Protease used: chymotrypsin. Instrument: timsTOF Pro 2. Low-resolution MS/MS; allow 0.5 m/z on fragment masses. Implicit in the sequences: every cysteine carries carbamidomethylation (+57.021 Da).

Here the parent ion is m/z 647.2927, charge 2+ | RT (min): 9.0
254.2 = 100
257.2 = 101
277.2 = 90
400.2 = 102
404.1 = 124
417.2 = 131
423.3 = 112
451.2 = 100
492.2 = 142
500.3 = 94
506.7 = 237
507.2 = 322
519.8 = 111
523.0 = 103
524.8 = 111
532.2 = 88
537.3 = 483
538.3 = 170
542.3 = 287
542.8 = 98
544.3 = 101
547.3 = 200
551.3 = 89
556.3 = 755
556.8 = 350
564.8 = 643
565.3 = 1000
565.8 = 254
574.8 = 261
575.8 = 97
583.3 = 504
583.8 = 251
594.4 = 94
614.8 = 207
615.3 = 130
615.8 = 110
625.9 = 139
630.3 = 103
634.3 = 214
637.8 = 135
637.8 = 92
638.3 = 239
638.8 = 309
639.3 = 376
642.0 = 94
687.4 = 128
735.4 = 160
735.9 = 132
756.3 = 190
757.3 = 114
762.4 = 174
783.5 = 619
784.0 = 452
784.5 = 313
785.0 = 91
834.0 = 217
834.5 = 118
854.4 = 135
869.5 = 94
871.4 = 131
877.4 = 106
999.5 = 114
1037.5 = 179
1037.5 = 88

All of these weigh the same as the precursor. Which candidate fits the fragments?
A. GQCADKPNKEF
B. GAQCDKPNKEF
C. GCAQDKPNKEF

Candidate B, GAQCDKPNKEF. The counts of b and y ions that match are 12 for A, 15 for B and 13 for C.

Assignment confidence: 90%
What each peak is: y3+ (423.3) | y4+ (537.3) | y5+ (634.3) | y6+ (762.4) | y7+ (877.4) | y8+ (1037.5) | y9++ (583.3) | b3+ (257.2) | b4+ (417.2) | b5+ (532.2) | b8+ (871.4) | b9+ (999.5) | b10++ (564.8) | y2-H2O+ (277.2) | b4-NH3+ (400.2) | b8-NH3+ (854.4) | prec-H2O++ (638.3) | y4+ 13C (538.3)